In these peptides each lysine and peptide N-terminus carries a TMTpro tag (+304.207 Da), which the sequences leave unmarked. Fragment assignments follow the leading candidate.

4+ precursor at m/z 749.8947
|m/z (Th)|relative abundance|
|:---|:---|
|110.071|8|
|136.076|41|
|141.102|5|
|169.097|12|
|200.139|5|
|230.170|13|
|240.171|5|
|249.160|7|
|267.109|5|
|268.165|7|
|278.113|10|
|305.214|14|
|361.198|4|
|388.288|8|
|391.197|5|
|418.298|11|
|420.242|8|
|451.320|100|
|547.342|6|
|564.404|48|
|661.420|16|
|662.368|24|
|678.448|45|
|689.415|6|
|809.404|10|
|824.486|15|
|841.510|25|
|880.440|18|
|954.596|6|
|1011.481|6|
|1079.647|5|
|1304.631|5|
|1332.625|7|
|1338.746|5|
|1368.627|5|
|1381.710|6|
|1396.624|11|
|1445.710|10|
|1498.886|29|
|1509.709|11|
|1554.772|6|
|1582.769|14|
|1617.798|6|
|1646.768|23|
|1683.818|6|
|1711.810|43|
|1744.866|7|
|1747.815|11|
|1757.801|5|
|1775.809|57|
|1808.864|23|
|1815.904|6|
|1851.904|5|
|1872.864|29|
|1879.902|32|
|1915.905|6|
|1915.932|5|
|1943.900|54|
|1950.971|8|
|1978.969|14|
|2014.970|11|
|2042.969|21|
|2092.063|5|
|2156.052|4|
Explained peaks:
451.32: y1 +K
564.40: y2 +L
678.45: y3 +N
841.51: y4 +Y
954.60: y5 +L
418.30: b1 +I
547.34: b2 +E
662.37: b3 +D
809.40: b4 +M(+15.99)
880.44: b5 +A
1011.48: b6 +M
1396.62: b9 +M(+15.99)TH
1509.71: b10 +L
1646.77: b11 +H
1775.81: b12 +E
1872.86: b13 +P
1943.90: b14 +A
2042.97: b15 +V
2156.05: b16 +L
661.42: y3-17
824.49: y4-17
1332.63: b9-64
1445.71: b10-64
1582.77: b11-64
1711.81: b12-64
1757.80: b12-18
1808.86: b13-64
1879.90: b14-64
1978.97: b15-64
2092.06: b16-64
1368.63: a9
1747.82: a12
1915.91: a14
2014.97: a15
141.10: internal-PA-28
169.10: internal-PA
267.11: internal-HE
268.17: internal-PAV
278.11: internal-YN
391.20: internal-LYN
110.07: imm. H
136.08: imm. Y
305.21: tag ion
Ranked matches:
1. IEDM(+15.99)AMM(+15.99)THLHEPAVLYNLK | 0.95
PTMs: oxidation on M4 and oxidation on M7 | Chemical formula: C120[13C]14H216N28[15N]4O38S3 | Precursor error: +1.0 ppm | Matched intensity: 84% | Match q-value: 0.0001 | Measured neutral mass: 2995.550 Da

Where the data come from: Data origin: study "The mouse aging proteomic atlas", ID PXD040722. organism=Mus musculus. Conditions of this sample: strain: C57BL/6J; genotype: wild type; mixed in run: ages 6, 15, 24 and 30 months. The digest was prepared with trypsin. Acquisition instrument: Orbitrap Fusion Lumos.